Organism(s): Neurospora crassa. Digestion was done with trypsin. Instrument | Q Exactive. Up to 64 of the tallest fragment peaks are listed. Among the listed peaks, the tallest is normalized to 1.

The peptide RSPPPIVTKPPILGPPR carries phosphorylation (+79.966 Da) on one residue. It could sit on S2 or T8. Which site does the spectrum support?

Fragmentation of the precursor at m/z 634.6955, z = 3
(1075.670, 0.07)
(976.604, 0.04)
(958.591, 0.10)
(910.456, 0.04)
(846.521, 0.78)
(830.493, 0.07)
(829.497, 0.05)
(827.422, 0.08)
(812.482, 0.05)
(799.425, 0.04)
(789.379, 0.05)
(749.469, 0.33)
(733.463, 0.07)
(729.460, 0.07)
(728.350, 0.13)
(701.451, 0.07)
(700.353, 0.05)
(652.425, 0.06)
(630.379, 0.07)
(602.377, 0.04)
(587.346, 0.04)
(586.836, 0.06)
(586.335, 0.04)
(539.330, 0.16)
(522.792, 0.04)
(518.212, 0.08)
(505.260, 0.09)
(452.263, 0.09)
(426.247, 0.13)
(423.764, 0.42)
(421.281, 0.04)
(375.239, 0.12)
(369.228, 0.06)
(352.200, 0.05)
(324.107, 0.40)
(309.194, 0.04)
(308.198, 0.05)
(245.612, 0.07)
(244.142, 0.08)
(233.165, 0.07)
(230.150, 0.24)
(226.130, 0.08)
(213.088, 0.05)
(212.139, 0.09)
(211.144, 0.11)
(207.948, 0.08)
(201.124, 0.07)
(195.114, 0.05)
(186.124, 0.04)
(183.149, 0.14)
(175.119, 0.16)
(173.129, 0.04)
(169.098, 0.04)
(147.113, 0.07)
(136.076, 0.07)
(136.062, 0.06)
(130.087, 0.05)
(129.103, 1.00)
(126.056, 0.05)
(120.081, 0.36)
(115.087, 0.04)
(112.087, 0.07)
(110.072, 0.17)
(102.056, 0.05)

For b2 at 324.107, b4 at 518.212 and b6 at 728.350, S2 gives a match and placement on T8 gives none. The position is S2, as in RS[Phospho]PPPIVTKPPILGPPR.

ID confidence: 99%
Labelled peaks: 112.087 is immonium R-NH3, 173.129 is int VT-CO, 175.119 is y1, 183.149 is int PI-CO, 195.114 is int PP, 201.124 is int VT, 211.144 is int PI, 212.139 is int TK-H2O, 226.130 is b2-H3PO4, 230.150 is int TK, 308.198 is int PPI, 324.107 is b2, 352.200 is y3-NH3, 369.228 is y3, 375.239 is y7^2+, 421.281 is int PPIL, 423.764 is y8^2+, 426.247 is y4, 518.212 is b4, 539.330 is y5, 630.379 is b6-H3PO4, 700.353 is a6, 728.350 is b6, 749.469 is y7, 799.425 is a7, 827.422 is b7, 829.497 is y8-NH3, 830.493 is b8-H3PO4, 846.521 is y8, 910.456 is b8-H2O, 958.591 is b9-H3PO4, 1075.670 is y10